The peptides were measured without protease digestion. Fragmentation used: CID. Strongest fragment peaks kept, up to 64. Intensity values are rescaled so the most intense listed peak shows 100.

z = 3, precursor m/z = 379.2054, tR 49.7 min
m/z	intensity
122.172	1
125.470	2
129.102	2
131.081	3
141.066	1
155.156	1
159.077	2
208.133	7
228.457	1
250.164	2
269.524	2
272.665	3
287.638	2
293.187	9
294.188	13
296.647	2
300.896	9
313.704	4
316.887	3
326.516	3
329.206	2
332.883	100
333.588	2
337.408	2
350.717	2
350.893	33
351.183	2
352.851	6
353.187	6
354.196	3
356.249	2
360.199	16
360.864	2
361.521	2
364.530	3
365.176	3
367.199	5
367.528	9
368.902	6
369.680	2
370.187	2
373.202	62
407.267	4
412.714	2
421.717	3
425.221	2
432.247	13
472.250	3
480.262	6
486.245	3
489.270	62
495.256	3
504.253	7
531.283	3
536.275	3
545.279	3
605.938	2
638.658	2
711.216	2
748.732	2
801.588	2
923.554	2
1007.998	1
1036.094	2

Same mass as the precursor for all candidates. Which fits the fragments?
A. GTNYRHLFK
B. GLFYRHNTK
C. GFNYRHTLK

The answer is A, GTNYRHLFK. Matched b and y ions per candidate: 10 for A, 1 for B and 1 for C.

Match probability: 0.99
Matched peaks: [(129.10, "y1-H2O+"), (131.08, "a2+"), (141.07, "b2-H2O+"), (159.08, "b2+"), (272.67, "y4++"), (287.64, "b5-H2O++"), (296.65, "b5++"), (326.52, "y7+++"), (350.72, "y5++"), (360.20, "y8+++"), (365.18, "b6++"), (373.20, "parent-H2O+++"), (407.27, "y3+"), (412.71, "b7-H2O++"), (421.72, "b7++"), (432.25, "y6++"), (486.25, "b8-H2O++"), (489.27, "y7++"), (495.26, "b8++"), (531.28, "y8-NH3++")]